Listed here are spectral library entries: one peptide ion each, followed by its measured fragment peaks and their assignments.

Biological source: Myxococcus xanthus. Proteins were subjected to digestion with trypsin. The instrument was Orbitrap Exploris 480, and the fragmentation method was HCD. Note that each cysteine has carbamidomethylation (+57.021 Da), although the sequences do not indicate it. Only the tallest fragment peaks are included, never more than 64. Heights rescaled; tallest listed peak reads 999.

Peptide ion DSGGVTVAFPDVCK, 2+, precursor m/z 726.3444
257.111	46	?
258.143	27	int(GVT)
260.088	35	b3
272.159	45	int(TVA)
273.155	87	?
284.157	54	?
289.115	30	a4
297.157	65	?
299.099	89	b4-H2O
301.150	70	int(SGGV)
307.143	273	y2
310.158	27	?
311.133	28	?
312.154	61	int(PDV)
315.165	40	int(GGVT)
317.109	724	b4
370.172	80	?
371.154	48	?
384.188	56	?
388.183	264	a5
398.167	100	b5-H2O
400.145	61	?
406.212	175	y3
416.177	239	b5
431.213	88	?
459.223	29	int(FPDV)
471.215	29	?
472.185	61	int(PDVC)
481.202	61	?
483.252	30	?
489.224	32	?
499.214	272	b6-H2O
502.262	28	?
517.225	130	b6
521.237	45	y4
560.278	50	?
570.272	62	?
571.260	29	?
580.275	47	?
598.283	136	b7-H2O
600.286	53	y5-H2O
616.295	57	b7
618.291	999	y5
659.329	28	?
669.320	80	b8-H2O
687.334	61	b8
708.372	110	?
709.345	31	?
717.326	45	?
717.838	28	precursor-NH3++
730.374	33	?
747.342	31	y6-H2O
765.359	545	y6
816.391	30	b9-H2O
834.393	33	b9
836.396	987	y7
881.427	28	?
926.437	32	?
935.465	380	y8
1018.508	42	y9-H2O
1036.513	971	y9
1135.584	55	y10
1192.589	29	?
1249.607	43	?
Estimated probability: 0.99